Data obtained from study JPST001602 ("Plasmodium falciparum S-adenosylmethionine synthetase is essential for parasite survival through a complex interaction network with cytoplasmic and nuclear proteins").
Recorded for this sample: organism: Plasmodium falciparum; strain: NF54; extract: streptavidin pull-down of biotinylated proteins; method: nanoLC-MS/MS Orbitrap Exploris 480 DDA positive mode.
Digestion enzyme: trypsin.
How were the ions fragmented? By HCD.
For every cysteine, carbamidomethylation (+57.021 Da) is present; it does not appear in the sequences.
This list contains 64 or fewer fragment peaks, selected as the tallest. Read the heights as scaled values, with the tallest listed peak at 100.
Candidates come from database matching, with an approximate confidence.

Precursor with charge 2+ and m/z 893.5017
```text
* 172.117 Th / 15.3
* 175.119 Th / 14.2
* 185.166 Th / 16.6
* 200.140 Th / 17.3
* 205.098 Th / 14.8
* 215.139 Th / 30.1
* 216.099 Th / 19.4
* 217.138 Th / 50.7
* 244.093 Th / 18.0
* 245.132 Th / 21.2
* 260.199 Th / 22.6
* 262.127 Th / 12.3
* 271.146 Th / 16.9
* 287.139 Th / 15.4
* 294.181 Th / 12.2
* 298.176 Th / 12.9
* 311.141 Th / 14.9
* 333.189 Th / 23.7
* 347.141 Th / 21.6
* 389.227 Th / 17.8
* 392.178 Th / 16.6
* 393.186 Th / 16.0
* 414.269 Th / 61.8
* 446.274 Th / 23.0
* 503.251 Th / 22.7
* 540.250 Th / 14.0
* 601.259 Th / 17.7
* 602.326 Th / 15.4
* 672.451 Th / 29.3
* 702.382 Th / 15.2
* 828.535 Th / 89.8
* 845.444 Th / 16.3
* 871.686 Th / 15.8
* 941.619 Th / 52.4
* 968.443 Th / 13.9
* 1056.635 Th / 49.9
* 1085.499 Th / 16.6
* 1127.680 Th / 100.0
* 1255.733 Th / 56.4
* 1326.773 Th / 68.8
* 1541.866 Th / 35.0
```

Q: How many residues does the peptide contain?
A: 18 residues.

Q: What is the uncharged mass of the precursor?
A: 1784.989 Da. Working: subtract the proton mass 1.00728 from the m/z, then multiply by 2.

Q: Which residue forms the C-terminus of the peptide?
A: Arginine, symbol R.

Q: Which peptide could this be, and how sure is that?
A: MISGAAQADIGVLIISAR - secure

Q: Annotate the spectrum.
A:
175.119  y1 +R
333.189  y3 +SA
446.274  y4 +I
672.451  y6 +LI
828.535  y8 +GV
941.619  y9 +I
1056.635  y10 +D
1127.680  y11 +A
1255.733  y12 +Q
1326.773  y13 +A
1541.866  y16 +SGA
245.132  b2 +MI
217.138  a2
216.099  internal-SGA

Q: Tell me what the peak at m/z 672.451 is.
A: m/z 672.451 represents y6, namely the last 6 residues (LIISAR), charge 1+.